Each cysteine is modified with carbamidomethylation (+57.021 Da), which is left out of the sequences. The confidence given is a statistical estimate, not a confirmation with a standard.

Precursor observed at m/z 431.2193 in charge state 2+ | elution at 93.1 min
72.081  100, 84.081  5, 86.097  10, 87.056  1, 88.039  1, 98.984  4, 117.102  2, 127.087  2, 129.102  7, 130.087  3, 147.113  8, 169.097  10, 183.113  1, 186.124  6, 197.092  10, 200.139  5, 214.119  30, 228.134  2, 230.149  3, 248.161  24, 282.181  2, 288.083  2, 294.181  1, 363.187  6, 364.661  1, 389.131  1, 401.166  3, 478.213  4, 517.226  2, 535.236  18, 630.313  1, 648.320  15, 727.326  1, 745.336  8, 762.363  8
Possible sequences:
* VNLGDDTK (0.99)
Chemical formula: C35H60N10O15; Error: +0.1 ppm; Intensity explained: 92%; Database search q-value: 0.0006; Observed mass: 860.424 Da; Residues the ladder does not order: none
Interpreted peaks: 72.081 is Imm-V | 214.119 is b2 | 248.161 is y2 | 535.236 is y5 | 648.320 is y6 | 197.092 is b2-NH3 | 86.097 is Imm-L/I | 745.336 is y7-NH3 | 147.113 is y1 | 762.363 is y7 | 129.102 is y1-H2O | 363.187 is y3 | 186.124 is a2 | 200.139 is internal NL-CO | 84.081 is Imm-K-NH3 | 478.213 is y4 | 230.149 is y2-H2O | 130.087 is y1-NH3 | 401.166 is internal LGDD | 228.134 is internal NL | 517.226 is y5-H2O | 288.083 is internal GDD | 630.313 is y6-H2O | 87.056 is Imm-N | 389.131 is internal GDDT | 88.039 is Imm-D

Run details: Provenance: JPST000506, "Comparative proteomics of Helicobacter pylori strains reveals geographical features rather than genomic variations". Experimental condition: organism: Helicobacter pylori. Proteins were digested with trypsin.